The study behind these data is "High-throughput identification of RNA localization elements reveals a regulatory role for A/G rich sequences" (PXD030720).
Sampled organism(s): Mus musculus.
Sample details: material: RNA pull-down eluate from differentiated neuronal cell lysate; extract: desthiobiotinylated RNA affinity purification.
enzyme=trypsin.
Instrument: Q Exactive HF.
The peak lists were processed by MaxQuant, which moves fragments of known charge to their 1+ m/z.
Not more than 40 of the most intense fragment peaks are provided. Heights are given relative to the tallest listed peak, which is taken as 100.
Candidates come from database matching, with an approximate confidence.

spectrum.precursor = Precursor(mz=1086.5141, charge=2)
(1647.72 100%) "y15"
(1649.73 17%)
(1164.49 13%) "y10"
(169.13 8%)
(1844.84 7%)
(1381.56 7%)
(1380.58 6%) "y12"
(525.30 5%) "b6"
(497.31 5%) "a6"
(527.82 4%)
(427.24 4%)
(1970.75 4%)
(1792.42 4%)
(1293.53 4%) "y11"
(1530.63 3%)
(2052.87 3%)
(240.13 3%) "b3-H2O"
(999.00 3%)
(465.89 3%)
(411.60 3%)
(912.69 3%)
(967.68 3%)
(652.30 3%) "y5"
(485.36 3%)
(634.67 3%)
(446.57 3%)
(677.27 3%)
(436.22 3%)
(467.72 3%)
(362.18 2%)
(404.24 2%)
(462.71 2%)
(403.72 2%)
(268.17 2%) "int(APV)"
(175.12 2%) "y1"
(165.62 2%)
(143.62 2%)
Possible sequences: {"VTGAPVPAVSEPQDGDDFQSR": "90%"}
Modified residues: none
Molecular formula: C92H142N26O35
Monoisotopic mass: 2171.0131 Da
Precursor mass error: +0.3 ppm
Cleavages seen: 6 of 20
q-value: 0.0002
From protein: Small ribosomal subunit protein uS2m (Mrps2, Q924T2)
Organism: Mus musculus